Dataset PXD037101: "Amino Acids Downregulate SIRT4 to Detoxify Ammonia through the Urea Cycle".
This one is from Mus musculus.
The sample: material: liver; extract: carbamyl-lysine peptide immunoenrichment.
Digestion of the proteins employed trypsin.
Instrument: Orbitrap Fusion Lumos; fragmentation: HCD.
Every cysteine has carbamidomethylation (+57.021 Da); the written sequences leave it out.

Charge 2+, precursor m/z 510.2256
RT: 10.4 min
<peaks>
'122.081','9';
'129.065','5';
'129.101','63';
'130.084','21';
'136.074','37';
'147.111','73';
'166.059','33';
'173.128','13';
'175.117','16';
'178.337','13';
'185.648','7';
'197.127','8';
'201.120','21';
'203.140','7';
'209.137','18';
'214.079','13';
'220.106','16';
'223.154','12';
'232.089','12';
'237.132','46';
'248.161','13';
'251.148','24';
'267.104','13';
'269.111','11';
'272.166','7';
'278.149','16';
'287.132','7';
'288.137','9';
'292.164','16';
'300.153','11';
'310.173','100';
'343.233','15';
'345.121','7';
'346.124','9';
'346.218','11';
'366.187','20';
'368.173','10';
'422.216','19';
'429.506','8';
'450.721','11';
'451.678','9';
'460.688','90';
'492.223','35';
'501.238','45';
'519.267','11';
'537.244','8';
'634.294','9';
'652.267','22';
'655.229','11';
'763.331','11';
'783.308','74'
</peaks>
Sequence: VHMDDSSTK - almost certain, 99%
Precursor mass error: -2.3 ppm | Explained intensity: 42% | Backbone bonds with an ion: 7 of 8 | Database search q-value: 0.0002 | Organism: Mus musculus | Observed mass: 1018.437 Da | Order taken from the database: none
Peak identities:
y1	147.111
y2	248.161
y4	422.216
y5	537.244
y6	652.267
y7	783.308
y8++	460.688
b2	237.132
b3	368.173
y1-H2O	129.101
y1-NH3	130.084
y8-H2O++	451.678
a2	209.137